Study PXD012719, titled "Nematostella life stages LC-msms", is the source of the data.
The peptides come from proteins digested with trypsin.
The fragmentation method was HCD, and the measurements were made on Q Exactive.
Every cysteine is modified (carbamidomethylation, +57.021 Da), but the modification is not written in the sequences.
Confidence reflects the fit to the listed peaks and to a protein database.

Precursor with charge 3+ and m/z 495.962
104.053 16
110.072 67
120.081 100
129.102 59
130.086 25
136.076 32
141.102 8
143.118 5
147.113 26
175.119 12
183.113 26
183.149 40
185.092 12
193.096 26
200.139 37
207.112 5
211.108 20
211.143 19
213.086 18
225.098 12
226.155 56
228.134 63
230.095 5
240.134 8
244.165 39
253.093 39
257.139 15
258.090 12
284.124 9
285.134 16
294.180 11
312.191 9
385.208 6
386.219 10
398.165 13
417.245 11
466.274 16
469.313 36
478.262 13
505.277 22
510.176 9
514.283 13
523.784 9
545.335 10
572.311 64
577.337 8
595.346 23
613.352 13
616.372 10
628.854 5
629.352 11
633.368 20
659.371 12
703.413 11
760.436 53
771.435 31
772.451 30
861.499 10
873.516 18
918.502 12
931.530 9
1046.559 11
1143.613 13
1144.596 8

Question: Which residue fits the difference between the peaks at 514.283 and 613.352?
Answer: It works out to 99.069, which fits valine (V) (residue mass 99.068).

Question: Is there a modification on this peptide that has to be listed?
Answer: No, none to report.

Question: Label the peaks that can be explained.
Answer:
mz,ion
147.113,y1
244.165,y2
469.313,y4
616.372,y5
703.413,y6
760.436,y7
873.516,y8
211.143,b2
312.191,b3
514.283,b5
613.352,b6
129.102,y1-H2O
130.086,y1-NH3
226.155,y2-H2O
629.352,y12-H2O++
294.180,b3-H2O
595.346,b6-H2O
183.149,a2
120.081,immonium F

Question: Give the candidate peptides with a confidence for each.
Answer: PLTTTVIGSFPKPK - 99%

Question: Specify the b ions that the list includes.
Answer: b2, b3, b5 and b6.

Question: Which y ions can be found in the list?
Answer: y1, y2, y4, y5, y6, y7 and y8.